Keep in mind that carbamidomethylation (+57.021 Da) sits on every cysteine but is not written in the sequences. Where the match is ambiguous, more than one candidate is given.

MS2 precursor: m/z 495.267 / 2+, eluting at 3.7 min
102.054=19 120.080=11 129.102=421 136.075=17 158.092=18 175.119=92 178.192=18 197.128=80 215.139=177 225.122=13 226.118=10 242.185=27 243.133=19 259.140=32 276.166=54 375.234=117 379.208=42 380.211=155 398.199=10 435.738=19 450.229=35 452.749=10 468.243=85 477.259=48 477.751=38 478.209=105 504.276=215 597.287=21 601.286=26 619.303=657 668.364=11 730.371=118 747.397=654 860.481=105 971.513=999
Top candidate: ELKDEVTR
How sure: 99%
Chemical formula: C41H72N12O16
Calculated monoisotopic mass: 988.5189 Da
Backbone bonds with an ion: 7 of 7
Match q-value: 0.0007
Observed mass: 988.519 Da
Fragment ions: a1 (102.054), y1-NH3 (158.092), y1 (175.119), a2 (215.139), b2-H2O (225.122), internal LK (242.185), b2 (243.133), y2-NH3 (259.140), y2 (276.166), y3 (375.234), b4-H2O (468.243), y4 (504.276), b5-H2O (597.287), y5 (619.303), y6-NH3 (730.371), y6 (747.397), y7 (860.481)

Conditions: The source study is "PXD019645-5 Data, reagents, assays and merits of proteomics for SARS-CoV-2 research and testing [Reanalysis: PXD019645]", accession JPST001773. Digestion: trypsin. The data come from Orbitrap Fusion Lumos.